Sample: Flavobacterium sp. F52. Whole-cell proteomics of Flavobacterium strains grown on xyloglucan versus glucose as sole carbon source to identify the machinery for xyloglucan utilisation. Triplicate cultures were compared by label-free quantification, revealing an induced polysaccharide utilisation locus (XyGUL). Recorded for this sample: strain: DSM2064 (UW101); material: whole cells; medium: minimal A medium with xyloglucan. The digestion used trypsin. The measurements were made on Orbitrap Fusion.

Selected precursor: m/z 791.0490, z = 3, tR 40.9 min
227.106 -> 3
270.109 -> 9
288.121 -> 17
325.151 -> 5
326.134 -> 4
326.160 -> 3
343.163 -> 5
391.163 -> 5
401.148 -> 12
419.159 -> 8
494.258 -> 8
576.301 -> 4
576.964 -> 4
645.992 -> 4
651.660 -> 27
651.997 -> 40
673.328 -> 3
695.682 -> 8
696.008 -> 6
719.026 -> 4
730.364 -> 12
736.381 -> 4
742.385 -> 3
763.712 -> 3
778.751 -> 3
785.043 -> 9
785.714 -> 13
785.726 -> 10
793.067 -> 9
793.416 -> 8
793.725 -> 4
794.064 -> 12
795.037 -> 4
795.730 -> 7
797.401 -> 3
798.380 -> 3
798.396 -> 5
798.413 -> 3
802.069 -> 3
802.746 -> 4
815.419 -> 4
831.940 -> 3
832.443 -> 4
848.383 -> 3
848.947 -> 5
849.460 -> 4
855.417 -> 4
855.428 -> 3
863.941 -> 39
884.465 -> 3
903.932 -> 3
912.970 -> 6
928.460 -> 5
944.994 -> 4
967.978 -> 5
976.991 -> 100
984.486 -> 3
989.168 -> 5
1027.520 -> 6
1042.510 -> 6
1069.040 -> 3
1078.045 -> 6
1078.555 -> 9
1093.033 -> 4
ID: GETMPEPGLPESFNVLM(ox)HELK
Reliability: 90%
Also possible: nothing close
Mods: oxidation on M17
Elemental formula: C104H163N25O34S2
Monoisotopic mass: 2370.1236 Da
Precursor mass error: +0.7 ppm
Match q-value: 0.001
Measured neutral mass: 2370.125 Da
Order not fixed by the main ion series: G1-E2, G8-L9, P10-L16, M17-K21
Matched peaks:
y5+: 673.328
y12++: 730.364
y14++: 815.419
y15++: 863.941
y16++: 928.460
y17++: 976.991
y18++: 1042.510
y19++: 1093.033
b3+: 288.121
b4+: 419.159
y15-CH4SO++: 831.940
y15-NH3++: 855.428
y17-CH4SO++: 944.994
y17-H2O++: 967.978
b3-H2O+: 270.109
b4-H2O+: 401.148
a4+: 391.163
p-H2O+++: 785.043
internal-PEPGL: 494.258
y15-CH4SO++ 13C: 832.443